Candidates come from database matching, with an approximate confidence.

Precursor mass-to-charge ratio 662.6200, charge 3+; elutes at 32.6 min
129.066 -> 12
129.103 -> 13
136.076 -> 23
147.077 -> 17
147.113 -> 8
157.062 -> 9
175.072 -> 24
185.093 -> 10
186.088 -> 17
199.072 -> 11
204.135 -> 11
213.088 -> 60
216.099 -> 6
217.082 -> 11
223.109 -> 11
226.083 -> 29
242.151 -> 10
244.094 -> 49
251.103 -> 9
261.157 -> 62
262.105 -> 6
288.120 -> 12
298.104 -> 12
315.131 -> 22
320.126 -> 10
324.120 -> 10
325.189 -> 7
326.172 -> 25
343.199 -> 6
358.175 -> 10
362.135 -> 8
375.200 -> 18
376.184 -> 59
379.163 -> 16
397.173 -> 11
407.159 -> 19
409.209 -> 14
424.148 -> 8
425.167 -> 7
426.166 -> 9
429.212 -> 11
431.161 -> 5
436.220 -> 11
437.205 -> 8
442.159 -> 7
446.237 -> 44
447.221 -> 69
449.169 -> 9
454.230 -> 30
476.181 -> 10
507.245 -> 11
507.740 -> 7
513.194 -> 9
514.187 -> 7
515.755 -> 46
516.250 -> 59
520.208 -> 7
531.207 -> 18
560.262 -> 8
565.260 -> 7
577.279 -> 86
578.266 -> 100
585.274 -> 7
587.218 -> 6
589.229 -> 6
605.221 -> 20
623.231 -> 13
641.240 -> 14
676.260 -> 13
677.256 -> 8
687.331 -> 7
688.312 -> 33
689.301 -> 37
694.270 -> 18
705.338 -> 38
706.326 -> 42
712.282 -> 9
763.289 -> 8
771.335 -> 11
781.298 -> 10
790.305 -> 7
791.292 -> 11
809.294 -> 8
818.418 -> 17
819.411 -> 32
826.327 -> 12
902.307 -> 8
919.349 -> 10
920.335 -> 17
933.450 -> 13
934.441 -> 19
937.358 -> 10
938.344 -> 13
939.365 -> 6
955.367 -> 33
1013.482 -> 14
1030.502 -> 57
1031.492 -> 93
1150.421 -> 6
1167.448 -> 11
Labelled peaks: [(147.113, "y1"), (204.135, "y2"), (261.157, "y3"), (376.184, "y4"), (447.221, "y5"), (578.266, "y6"), (706.326, "y7"), (819.411, "y8"), (934.441, "y9"), (1031.492, "y10"), (516.250, "y10²⁺"), (175.072, "b2"), (262.105, "b3"), (425.167, "b4"), (641.240, "b6"), (712.282, "b7"), (826.327, "b8"), (955.367, "b9"), (1167.448, "b11"), (129.103, "y1-H2O"), (358.175, "y4-H2O"), (689.301, "y7-NH3"), (1013.482, "y10-H2O"), (507.245, "y10-H2O²⁺"), (507.740, "y10-NH3²⁺"), (157.062, "b2-H2O"), (244.094, "b3-H2O"), (407.159, "b4-H2O"), (623.231, "b6-H2O"), (694.270, "b7-H2O"), (809.294, "b8-NH3"), (937.358, "b9-H2O"), (938.344, "b9-NH3"), (1150.421, "b11-NH3"), (147.077, "a2"), (397.173, "a4"), (185.093, "int PD-CO"), (186.088, "int AN"), (199.072, "int SE-H2O"), (213.088, "int PD"), (217.082, "int SE"), (223.109, "int SY-CO"), (242.151, "int LQ"), (251.103, "int SY"), (288.120, "int SEA"), (315.131, "int EAN"), (326.172, "int PDL"), (454.230, "int PDLQ"), (585.274, "int PDLQM"), (136.076, "imm(Y)")]
Call: SSSYSEANEPDLQMAN(deam)GGK, 0.80 or SSSYSEANEPDLQMANGGK at M+1, 0.05 or SSSYSEANEPDLQ(deam)MANGGK, 0.05
Protein: Disabled homolog 2-interacting protein (DAB2IP, Q5VWQ8)
Measured neutral mass: 1984.838 Da

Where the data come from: The sample was obtained from Homo sapiens. Digestion enzyme: trypsin. The fragmentation method was HCD.